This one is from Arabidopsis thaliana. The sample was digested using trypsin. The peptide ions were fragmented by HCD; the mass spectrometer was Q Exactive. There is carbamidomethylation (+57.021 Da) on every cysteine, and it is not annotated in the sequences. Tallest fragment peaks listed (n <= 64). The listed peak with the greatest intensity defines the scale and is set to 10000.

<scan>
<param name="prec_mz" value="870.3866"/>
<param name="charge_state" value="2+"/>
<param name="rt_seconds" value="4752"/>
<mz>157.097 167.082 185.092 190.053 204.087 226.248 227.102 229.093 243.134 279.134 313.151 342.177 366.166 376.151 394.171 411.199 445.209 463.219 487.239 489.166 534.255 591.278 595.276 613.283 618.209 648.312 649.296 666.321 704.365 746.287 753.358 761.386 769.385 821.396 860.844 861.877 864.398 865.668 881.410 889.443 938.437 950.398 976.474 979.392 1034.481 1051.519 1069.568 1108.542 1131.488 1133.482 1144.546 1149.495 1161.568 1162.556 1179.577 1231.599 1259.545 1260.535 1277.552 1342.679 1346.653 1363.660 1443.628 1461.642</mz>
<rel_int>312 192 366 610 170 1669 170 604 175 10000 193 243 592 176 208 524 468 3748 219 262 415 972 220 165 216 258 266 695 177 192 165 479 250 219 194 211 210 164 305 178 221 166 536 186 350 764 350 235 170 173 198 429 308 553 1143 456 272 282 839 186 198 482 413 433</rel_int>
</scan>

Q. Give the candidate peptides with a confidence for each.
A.
#1 NNLS[+79.9663]PSASQGIGAPSPY 98%

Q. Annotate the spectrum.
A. 279.13 y2; 366.17 y3; 463.22 y4; 534.26 y5; 591.28 y6; 704.37 y7; 761.39 y8; 889.44 y9; 976.47 y10; 1231.60 y13; 229.09 b2; 342.18 b3; 979.39 b9; 1149.50 b11; 1277.55 b13; 1461.64 b15; 445.21 y4-H2O; 411.20 b4-H3PO4; 666.32 b7-H3PO4; 746.29 b7-H2O; 753.36 b8-H3PO4; 881.41 b9-H3PO4; 938.44 b10-H3PO4; 1051.52 b11-H3PO4; 1131.49 b11-H2O; 1108.54 b12-H3PO4; 1179.58 b13-H3PO4; 1259.55 b13-H2O; 1260.54 b13-NH3; 1363.66 b15-H3PO4; 1443.63 b15-H2O; 821.40 prec-H3PO4²⁺; 861.88 prec-NH3²⁺; 157.10 internal PS-CO; 167.08 internal PS-H2O; 185.09 internal PS; 313.15 internal GAPS

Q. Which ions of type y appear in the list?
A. y2, y3, y4, y5, y6, y7, y8, y9, y10 and y13.